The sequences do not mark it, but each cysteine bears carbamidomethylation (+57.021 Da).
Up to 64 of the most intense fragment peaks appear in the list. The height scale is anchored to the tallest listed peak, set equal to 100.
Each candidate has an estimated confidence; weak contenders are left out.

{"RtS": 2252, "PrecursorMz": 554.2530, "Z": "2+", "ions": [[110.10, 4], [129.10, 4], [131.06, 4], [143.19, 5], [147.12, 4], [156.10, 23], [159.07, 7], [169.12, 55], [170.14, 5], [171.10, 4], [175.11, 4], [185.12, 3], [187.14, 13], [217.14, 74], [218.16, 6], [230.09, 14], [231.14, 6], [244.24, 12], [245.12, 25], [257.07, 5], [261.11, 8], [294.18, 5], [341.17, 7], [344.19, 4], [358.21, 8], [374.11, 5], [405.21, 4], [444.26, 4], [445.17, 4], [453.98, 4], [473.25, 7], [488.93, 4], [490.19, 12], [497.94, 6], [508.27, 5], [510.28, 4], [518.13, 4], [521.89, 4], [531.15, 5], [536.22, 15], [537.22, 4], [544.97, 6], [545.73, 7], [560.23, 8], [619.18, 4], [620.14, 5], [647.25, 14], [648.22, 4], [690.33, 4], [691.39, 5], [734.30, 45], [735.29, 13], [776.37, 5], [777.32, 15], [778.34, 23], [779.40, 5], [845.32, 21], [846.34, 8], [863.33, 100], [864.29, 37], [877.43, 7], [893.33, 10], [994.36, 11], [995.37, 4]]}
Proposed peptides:
1. LMESSSDNPK	0.99
Modified residues: none; Chemical formula: C44H74N12O19S; Calculated monoisotopic mass: 1106.4914 Da; Precursor mass error: +0.1 ppm; Intensity explained: 48%; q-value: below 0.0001; Species: Mus musculus
Annotation:
ion	m/z
y8+	863.33
a2+	217.14
y7+	734.30
b2+	245.12
y8-H2O+	845.32
y6+	647.25
y7+ isotope	735.29
y2+	244.24
y9+	994.36
y5+	560.23
y3+	358.21
y3-NH3+	341.17
y4+	473.25
b3+	374.11
y9+ isotope	995.37
y1-H2O+	129.10
y6+ isotope	648.22
y1+	147.12

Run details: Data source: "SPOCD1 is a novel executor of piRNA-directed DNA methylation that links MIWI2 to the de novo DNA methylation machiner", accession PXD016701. The sample under study is from Mus musculus. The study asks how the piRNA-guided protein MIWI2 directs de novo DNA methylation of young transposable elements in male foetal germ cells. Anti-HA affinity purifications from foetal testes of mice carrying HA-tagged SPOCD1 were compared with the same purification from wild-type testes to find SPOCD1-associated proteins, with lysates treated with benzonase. Sample details: material: foetal testis; time: embryonic day 16.5; genotype: Spocd1 HA-tagged (Spocd1HA/+); treatment: benzonase; extract: anti-HA immunoprecipitation. Digestion enzyme: trypsin. Instrument = Orbitrap Fusion Lumos; fragmentation = HCD. The fragment scans are low resolution (about ±0.5 m/z).